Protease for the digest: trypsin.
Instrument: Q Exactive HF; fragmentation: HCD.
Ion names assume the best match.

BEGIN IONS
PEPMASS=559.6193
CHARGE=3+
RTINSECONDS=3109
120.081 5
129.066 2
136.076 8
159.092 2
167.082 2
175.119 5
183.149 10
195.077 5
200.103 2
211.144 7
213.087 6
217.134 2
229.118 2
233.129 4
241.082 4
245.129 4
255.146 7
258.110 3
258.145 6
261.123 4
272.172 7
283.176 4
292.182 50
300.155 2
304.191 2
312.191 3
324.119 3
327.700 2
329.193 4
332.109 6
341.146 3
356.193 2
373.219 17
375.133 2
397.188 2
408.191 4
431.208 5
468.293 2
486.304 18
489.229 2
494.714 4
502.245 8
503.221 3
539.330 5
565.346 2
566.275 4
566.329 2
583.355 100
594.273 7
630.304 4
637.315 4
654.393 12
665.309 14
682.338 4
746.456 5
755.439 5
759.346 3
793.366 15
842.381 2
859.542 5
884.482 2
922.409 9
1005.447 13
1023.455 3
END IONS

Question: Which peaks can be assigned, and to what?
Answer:
175.12,y1 +R
272.17,y2 +P
373.22,y3 +T
486.30,y4 +L
583.36,y5 +P
292.18,y5++
654.39,y6 +A
327.70,y6++
755.44,y7 +T
884.48,y8 +E
261.12,b2 +YP
408.19,b3 +F
594.27,b4 +W
665.31,b5 +A
793.37,b6 +Q
922.41,b7 +E
1023.46,b8 +T
255.15,y2-NH3
356.19,y3-NH3
468.29,y4-H2O
565.35,y5-H2O
566.33,y5-NH3
283.18,y5-H2O++
1005.45,b8-H2O
233.13,a2
566.28,a4
637.32,a5
183.15,internal PL-CO
200.10,internal AQ
211.14,internal PL
217.13,internal PF-CO
245.13,internal PF
258.11,internal QE
312.19,internal PLT
431.21,internal PFW
502.25,internal PFWA
630.30,internal PFWAQ
759.35,internal PFWAQE
120.08,F immonium
136.08,Y immonium
159.09,W immonium

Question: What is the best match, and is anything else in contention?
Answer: YPFWAQETAPLTPR
Match probability: 98%

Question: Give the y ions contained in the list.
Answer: y1, y2, y3, y4, y5, y6, y7 and y8.

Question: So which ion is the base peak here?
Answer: The peak at m/z 583.355 is assigned to y5, which represents the last 5 residues (PLTPR), charge 1+.

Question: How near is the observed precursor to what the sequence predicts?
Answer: +0.1 ppm, based on a calculated m/z of 559.6192.

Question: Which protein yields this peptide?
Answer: Cytochrome f (petA, P26287), residues 45 to 58.